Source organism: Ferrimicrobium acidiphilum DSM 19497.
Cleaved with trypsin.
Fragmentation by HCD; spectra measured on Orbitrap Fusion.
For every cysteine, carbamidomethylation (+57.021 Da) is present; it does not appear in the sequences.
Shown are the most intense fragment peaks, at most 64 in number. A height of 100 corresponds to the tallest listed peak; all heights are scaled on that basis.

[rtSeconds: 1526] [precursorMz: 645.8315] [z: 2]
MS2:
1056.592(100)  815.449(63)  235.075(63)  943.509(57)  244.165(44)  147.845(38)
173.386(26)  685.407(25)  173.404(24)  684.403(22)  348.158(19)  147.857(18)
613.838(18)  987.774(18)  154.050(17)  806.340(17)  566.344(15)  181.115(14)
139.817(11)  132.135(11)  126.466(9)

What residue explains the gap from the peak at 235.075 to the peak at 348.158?
The two peaks differ by 113.083; this matches leucine or isoleucine (L/I), residue mass 113.084.

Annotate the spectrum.
- b2, 235.075
- y2, 244.165
- b3, 348.158
- y6, 684.403
- b7, 806.340
- y7, 815.449
- y8, 943.509
- y9, 1056.592

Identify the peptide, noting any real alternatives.
SM(ox)LQMQAIQPK (confident, 99%)

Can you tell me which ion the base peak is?
m/z 1056.592 is assigned as y9, that is, the last 9 residues (LQMQAIQPK), charge 1+.

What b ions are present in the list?
b2, b3 and b7.